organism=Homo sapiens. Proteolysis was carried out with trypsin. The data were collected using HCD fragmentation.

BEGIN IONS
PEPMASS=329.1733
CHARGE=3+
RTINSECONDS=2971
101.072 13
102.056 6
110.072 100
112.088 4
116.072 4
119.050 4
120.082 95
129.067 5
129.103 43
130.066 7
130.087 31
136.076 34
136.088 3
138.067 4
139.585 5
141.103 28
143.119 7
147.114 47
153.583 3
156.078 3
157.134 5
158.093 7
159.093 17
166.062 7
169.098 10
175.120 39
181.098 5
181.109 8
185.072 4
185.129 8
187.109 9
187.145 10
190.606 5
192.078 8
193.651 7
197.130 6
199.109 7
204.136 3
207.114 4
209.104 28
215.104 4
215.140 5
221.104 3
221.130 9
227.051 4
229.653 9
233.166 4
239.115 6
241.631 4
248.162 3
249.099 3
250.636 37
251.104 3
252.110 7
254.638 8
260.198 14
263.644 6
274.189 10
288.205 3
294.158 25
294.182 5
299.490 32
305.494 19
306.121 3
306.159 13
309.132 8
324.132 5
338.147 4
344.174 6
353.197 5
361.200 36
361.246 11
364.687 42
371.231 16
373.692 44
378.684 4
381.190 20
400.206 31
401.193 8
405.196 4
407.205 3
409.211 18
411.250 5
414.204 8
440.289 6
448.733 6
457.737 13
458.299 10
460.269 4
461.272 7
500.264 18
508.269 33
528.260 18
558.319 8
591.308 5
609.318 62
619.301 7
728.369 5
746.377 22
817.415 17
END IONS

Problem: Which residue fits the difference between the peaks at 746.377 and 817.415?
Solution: The gap is 71.038, which matches alanine (A), residue mass 71.037.

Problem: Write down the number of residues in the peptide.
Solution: The peptide has 8 residues.

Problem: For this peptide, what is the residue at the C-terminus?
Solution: That is arginine (R).

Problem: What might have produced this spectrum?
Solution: APAHTFWR, 99%

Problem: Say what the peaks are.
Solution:
imm. H	110.072
imm. R-17	112.088
imm. F	120.082
a2	141.103
y1-17	158.093
imm. W	159.093
b2	169.098
y1	175.120
int AH-28	181.109
int AH	209.104
int HT-18	221.104
int HT	239.115
y3^2	254.638
y7^3	305.494
int PAH	306.159
y2-17	344.174
y2	361.200
y5-18^2	364.687
y5^2	373.692
y6-18^2	400.206
int PAHT	407.205
y6^2	409.211
y7-18^2	448.733
y7^2	457.737
y3	508.269
y4-18	591.308
y4	609.318
y5-18	728.369
y5	746.377
y6	817.415